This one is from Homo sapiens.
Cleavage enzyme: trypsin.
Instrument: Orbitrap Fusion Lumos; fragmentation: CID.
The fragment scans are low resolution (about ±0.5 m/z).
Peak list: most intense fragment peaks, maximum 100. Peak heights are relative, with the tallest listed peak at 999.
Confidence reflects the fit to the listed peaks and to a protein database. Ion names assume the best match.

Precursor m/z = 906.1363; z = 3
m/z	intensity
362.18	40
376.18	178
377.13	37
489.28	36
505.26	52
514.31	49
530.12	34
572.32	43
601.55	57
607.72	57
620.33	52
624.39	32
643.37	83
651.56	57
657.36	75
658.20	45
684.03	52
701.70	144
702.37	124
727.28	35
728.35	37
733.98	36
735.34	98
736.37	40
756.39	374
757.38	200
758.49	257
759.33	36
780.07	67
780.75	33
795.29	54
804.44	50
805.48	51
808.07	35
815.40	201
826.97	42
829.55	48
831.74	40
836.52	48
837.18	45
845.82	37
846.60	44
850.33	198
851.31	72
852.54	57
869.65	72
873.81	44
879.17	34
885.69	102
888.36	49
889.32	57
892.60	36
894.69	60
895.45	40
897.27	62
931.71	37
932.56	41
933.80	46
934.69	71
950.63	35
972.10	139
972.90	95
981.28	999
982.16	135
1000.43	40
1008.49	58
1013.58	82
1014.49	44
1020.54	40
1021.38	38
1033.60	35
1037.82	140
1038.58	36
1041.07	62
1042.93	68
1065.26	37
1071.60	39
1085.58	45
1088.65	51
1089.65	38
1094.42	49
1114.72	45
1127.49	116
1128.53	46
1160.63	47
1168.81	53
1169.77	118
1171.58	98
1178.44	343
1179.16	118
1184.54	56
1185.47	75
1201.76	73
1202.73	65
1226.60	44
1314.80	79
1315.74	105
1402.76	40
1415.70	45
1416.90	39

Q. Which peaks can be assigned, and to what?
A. 376.18 (y1); 505.26 (y2); 620.33 (y3); 735.34 (y4); 850.33 (y5); 1013.58 (y6); 1127.49 (y7); 701.70 (y10(2+)); 758.49 (y11(2+)); 815.40 (y12(2+)); 981.28 (y15(2+)); 1037.82 (y16(2+)); 1178.44 (y19(2+)); 362.18 (b3); 643.37 (b6); 756.39 (b7); 1088.65 (b10); 1201.76 (b11); 1314.80 (b12); 972.10 (y15-H2O(2+)); 1071.60 (b10-NH3); 377.13 (y1 iso1); 736.37 (y4 iso1); 757.38 (b7 iso1); 851.31 (y5 iso1); 1014.49 (y6 iso1); 1089.65 (b10 iso1); 1128.53 (y7 iso1); 1202.73 (b11 iso1)

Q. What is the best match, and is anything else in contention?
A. VYVPALIFGQLLTSSNYDDDEK(tmt) 99%

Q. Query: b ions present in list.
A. b3, b6, b7, b10, b11 and b12.

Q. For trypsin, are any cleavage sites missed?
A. No.